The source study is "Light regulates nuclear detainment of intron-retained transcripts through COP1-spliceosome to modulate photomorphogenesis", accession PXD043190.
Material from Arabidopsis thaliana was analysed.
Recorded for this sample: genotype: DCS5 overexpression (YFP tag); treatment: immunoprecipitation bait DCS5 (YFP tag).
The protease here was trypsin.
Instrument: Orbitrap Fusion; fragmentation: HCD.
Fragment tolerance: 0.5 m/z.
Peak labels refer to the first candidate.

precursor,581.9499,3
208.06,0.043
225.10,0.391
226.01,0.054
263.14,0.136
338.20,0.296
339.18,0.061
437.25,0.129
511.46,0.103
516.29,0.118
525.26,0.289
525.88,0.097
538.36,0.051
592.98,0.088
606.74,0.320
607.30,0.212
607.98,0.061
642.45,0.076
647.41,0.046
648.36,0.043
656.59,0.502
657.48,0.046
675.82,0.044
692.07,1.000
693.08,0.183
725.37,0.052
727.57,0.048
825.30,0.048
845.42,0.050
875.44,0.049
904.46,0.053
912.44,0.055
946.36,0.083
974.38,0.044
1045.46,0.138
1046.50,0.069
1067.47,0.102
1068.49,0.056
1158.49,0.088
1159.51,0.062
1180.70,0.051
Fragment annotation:
y2: 263.14
b2: 225.10
b3: 338.20
b4: 437.25
b5: 538.36
b8: 825.30
b9: 912.44
b10^2+: 525.26
b11^2+: 606.74
b12^2+: 656.59
b13^2+: 692.07
b10-H2O^2+: 516.29
b12-H2O^2+: 647.41
Proposed peptides:
  SHIVTGDDSHYVAVIM (99%)
PTMs: none
Bonds covered: 11 of 15
Order taken from the database: S1-H2, G6-D8, I15-M16